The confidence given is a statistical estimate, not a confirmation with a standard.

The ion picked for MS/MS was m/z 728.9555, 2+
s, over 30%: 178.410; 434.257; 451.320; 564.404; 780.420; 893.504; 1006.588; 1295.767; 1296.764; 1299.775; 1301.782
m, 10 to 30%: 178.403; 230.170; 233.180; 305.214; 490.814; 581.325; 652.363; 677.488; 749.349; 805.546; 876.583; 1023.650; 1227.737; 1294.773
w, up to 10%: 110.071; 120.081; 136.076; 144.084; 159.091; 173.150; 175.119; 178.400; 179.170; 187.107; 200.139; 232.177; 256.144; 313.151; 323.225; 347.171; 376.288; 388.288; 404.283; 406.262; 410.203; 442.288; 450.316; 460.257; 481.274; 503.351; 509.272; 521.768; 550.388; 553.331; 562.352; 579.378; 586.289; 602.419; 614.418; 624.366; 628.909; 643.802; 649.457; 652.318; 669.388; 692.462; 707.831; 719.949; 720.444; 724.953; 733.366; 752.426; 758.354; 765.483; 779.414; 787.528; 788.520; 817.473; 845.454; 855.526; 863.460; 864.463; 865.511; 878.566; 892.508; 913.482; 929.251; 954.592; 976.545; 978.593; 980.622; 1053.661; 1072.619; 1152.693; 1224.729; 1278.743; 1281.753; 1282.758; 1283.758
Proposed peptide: (tmtpro)-EFAQIIK(tmtpro)
How sure: 0.50
Alternative assignments: (tmtpro)-EFAQLIK(tmtpro) (prob. 0.50)
Measured neutral mass: 1455.896 Da
Annotated peaks (top candidate): 451.320 y1 | 780.420 b4 | 893.504 b5 | 434.257 b1 | 564.404 y2 | 1006.588 b6 | 652.363 b3 | 677.488 y3 | 581.325 b2 | 1023.650 y6 | 876.583 y5 | 305.214 cleaved tag | 805.546 y4 | 752.426 a4 | 865.511 a5 | 720.444 parent-NH3++ | 788.520 y4-NH3 | 406.262 a1 | 719.949 parent-H2O++ | 553.331 a2 | 624.366 a3 | 120.081 immonium F | 347.171 int. FAQ | 978.593 a6 | 460.257 int. FAQI

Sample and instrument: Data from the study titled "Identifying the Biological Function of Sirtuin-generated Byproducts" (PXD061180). The sample is from Homo sapiens. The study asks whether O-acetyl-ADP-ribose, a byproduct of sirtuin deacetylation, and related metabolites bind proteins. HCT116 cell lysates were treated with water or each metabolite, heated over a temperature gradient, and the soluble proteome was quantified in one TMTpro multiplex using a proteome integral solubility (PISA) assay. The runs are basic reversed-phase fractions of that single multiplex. The proteins underwent trypsin digestion. MS2 spectra: HCD, acquired on Orbitrap Fusion Lumos.